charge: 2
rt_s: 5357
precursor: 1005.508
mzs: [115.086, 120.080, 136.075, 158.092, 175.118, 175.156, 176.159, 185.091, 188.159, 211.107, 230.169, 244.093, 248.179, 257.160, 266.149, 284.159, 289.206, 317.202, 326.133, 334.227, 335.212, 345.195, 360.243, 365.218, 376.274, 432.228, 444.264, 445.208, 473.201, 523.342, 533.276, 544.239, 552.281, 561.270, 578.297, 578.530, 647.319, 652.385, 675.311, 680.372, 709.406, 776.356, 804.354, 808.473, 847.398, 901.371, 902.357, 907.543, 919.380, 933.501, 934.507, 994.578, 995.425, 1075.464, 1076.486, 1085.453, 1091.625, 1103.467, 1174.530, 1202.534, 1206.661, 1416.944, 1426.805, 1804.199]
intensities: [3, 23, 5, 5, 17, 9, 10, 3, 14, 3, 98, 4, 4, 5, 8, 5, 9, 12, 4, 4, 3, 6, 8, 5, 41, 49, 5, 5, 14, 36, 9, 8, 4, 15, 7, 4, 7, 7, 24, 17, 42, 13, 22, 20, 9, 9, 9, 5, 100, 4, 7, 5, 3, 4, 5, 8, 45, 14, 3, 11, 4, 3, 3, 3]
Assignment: [TMT6plex]-SDENEDPSVVGEFK[TMT6plex]
Match probability: 99%
PTMs: a TMT 6/10/11-plex tag on the N-terminus and a TMT 6/10/11-plex tag on K14 | Molecular formula: C81[13C]8H138N18[15N]2O32 | Intensity explained: 76% | Protein: Myoferlin (MYOF, Q9NZM1) | Species: Homo sapiens | Precursor neutral mass: 2009.001 Da | Residues whose order the peaks leave open: none
Identified fragments: 376.27 is y1; 523.34 is y2; 652.39 is y3; 709.41 is y4; 808.47 is y5; 907.54 is y6; 994.58 is y7; 1091.63 is y8; 1206.66 is y9; 317.20 is b1; 432.23 is b2; 561.27 is b3; 675.31 is b4; 804.35 is b5; 919.38 is b6; 1103.47 is b8; 1202.53 is b9; 901.37 is b6-H2O; 902.36 is b6-NH3; 1085.45 is b8-H2O; 289.21 is a1; 533.28 is a3; 647.32 is a4; 776.36 is a5; 1075.46 is a8; 185.09 is PS internal; 244.09 is EN internal; 266.15 is PSV-H2O internal; 284.16 is PSV internal; 120.08 is F immonium; 230.17 is intact tag

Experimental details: Source species: Homo sapiens. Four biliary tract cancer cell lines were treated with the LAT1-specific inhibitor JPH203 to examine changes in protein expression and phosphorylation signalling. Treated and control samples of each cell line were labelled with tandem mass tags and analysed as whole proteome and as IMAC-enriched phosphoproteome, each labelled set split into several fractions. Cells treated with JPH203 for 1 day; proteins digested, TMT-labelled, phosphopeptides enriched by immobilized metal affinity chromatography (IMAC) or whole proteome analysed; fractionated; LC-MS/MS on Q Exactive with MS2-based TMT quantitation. Experimental condition: strain: KKU-100; material: biliary tract cancer cells; extract: whole proteome. Protease used: trypsin. Spectra from Q Exactive.